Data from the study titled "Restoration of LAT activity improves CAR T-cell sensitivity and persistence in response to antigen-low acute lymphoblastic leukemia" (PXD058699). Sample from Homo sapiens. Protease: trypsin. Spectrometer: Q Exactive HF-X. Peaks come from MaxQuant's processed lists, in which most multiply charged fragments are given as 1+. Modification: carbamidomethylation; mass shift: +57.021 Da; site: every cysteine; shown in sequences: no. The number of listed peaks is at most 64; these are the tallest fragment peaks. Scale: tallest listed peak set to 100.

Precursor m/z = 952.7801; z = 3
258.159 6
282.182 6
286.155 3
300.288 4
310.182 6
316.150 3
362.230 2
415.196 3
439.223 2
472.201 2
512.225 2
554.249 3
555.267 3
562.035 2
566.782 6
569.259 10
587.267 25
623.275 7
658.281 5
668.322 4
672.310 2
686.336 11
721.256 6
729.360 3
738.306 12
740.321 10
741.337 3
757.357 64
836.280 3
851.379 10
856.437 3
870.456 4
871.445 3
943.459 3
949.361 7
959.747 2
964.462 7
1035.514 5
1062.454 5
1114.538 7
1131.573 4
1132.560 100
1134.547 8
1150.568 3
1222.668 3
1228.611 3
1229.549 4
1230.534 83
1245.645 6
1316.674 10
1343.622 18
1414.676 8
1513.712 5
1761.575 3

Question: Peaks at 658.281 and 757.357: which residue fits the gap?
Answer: Gap of 99.076 observed, consistent with residue mass 99.068 for valine (V).

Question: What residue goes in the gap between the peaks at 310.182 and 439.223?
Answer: Gap 129.041: glutamate (E), residue mass 129.043.

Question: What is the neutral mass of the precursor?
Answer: 2855.318 Da. Working: subtract the proton mass 1.00728 from the m/z, then multiply by 3.

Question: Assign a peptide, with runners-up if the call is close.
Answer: WVEENVPSSVTDVALPALLDS[Phospho]DEER[Label:13C(6)]
Posterior probability: 99%

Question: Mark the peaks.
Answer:
258.159 → a2
282.182 → int(ALP)
286.155 → b2
310.182 → y2
316.150 → int(VTD)
415.196 → b3
439.223 → y3
472.201 → int(VEEN)
554.249 → y4
566.782 → y10-H3PO4^2+
587.267 → int(PSSVTD)
623.275 → y5-H3PO4
658.281 → b5
672.310 → y11^2+
721.256 → y5
729.360 → a6
738.306 → y6-H3PO4
740.321 → b6-NH3
757.357 → b6
836.280 → y6
851.379 → y7-H3PO4
949.361 → y7
964.462 → y8-H3PO4
1035.514 → y9-H3PO4
1062.454 → y8
1132.560 → y10-H3PO4
1230.534 → y10
1245.645 → y11-H3PO4
1316.674 → y12-H3PO4
1343.622 → b12
1414.676 → y12
1513.712 → b14

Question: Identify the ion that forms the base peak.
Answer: The ion y10-H3PO4 gives the peak at m/z 1132.560; it corresponds to the last 10 residues (PALLDSDEER), charge 1+ after loss of phosphoric acid.

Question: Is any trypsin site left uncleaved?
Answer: Count: 0.

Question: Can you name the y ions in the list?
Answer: y2, y3, y4, y5, y6, y7, y8, y10, y11 and y12.